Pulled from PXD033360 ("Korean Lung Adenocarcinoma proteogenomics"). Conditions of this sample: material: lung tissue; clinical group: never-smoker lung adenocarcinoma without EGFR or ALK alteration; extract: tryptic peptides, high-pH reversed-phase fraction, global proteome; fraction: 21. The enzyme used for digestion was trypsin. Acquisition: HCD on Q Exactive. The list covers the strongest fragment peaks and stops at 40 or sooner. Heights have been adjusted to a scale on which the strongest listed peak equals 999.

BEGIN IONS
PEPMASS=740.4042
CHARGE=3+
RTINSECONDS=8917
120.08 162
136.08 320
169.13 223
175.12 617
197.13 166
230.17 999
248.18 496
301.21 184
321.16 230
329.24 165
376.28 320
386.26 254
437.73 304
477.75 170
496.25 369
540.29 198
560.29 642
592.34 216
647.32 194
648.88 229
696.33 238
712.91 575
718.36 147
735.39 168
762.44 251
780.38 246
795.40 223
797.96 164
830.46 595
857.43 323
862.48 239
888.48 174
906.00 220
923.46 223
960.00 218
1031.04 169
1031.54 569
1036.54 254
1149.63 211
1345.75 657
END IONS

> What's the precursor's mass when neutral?
Mass (neutral) 2218.191 Da, computed as (m/z − 1.00728) × 3.

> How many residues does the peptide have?
It has 19 residues.

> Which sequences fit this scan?
[TMT6plex]-ASGDSARPVLLQVAESAYR (confident)

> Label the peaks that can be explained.
136.08 Imm-Y, 169.13 int. PV-28, 175.12 y_1, 197.13 int. PV, 230.17 cleaved tag, 301.21 b_1, 321.16 y_2-17, 437.73 b_7^2, 477.75 b_8-17^2, 496.25 y_4, 560.29 b_4, 592.34 b_10^2, 647.32 b_5, 648.88 b_11^2, 696.33 y_6, 712.91 b_12^2, 718.36 b_6, 762.44 b_13^2, 795.40 y_7, 797.96 b_14^2, 830.46 y_15^2, 857.43 b_7-17, 862.48 b_15^2, 906.00 b_16^2, 923.46 y_8, 960.00 y_18^2, 1036.54 y_9, 1149.63 y_10, 1345.75 y_12

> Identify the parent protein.
Electrogenic aspartate/glutamate antiporter SLC25A13, mitochondrial (SLC25A13, Q9UJS0), residues 313 to 331.

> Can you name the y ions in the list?
y1, y4, y6, y7, y8, y9, y10, y12, y15 and y18.

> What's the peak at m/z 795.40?
The signal at m/z 795.40 corresponds to y_7, namely the last 7 residues (VAESAYR), charge 1+.